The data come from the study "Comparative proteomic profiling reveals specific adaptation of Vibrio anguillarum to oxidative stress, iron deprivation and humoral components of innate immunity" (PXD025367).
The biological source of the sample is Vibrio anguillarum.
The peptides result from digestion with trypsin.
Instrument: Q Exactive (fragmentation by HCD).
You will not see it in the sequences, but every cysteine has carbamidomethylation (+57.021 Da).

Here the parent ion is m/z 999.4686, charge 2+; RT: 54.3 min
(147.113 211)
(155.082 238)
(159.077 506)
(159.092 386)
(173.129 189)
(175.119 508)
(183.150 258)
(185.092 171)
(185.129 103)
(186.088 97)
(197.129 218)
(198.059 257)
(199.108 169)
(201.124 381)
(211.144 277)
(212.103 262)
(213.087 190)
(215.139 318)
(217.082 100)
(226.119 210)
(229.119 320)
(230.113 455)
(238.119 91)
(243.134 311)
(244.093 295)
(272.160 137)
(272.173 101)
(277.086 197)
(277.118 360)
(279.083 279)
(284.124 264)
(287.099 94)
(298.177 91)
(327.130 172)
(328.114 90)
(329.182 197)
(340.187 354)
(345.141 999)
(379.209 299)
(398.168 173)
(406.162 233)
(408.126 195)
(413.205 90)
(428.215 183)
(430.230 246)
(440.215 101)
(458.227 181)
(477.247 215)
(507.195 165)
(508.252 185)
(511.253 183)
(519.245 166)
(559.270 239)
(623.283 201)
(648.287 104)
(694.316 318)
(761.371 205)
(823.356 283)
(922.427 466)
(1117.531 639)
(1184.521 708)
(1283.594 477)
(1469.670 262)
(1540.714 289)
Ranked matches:
- TGADIAWVFDVEGEEGFR - very high, 99%
Modifications: none
Precursor mass error: +3.0 ppm
Bond coverage: 13 of 17
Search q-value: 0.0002
Protein: Shikimate kinase (aroK, A0A191W6Q0)
Position in protein: 43-60
Observed mass: 1996.923 Da
Residues the ladder does not order: T1-G2, F9-D10, G13-E14, G16-F17
Fragment ions:
- b2, 159.077
- imm. W, 159.092
- y1, 175.119
- int IA, 185.129
- int DI-CO, 201.124
- b3-H2O, 212.103
- int DI, 229.119
- b3, 230.113
- int GAD, 244.093
- b4-H2O, 327.130
- b4, 345.141
- y3, 379.209
- a5, 430.230
- b5-H2O, 440.215
- b5, 458.227
- y4, 508.252
- b6-H2O, 511.253
- y6, 694.316
- y7, 823.356
- y8, 922.427
- y10, 1184.521
- y11, 1283.594
- y12, 1469.670
- y13, 1540.714